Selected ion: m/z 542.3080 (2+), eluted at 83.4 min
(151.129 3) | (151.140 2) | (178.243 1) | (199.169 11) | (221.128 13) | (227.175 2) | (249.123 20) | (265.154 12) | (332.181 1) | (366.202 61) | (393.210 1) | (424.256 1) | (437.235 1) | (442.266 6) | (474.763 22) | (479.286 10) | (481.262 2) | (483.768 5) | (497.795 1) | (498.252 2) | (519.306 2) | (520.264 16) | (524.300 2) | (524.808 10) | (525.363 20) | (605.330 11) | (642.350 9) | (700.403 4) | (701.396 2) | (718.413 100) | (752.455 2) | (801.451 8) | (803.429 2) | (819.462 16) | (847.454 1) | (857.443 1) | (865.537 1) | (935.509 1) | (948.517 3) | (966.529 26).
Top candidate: ILSQYITFV
Est. probability: 0.99
Mods: none | Theoretical neutral mass: 1082.6012 Da | Precursor error: +0.2 ppm | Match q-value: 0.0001 | Organism: Homo sapiens | Observed mass: 1082.601 Da | Residues whose order the peaks leave open: S3-Q4
What each peak is: 221.128: TF-CO internal; 227.175: b2; 249.123: TF internal; 265.154: y2; 366.202: y3; 424.256: b4-H2O; 442.266: b4; 479.286: y4; 605.330: b5; 642.350: y5; 700.403: b6-H2O; 718.413: b6; 801.451: b7-H2O; 819.462: b7; 857.443: y7; 948.517: b8-H2O; 966.529: b8

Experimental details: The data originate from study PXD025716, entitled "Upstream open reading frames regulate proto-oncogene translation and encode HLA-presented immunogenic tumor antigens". Sample from Homo sapiens. The sample: material: CD34-enriched hematopoietic progenitor cells from mobilized blood; clinical group: benign (no hematological malignancy); extract: HLA class I peptides (W6/32 immunoaffinity); method: nano-LC-MS/MS, Orbitrap Fusion Lumos, CID, positive. A protease was not used on the sample before the peptides were measured. Note that fragmentation was by CID.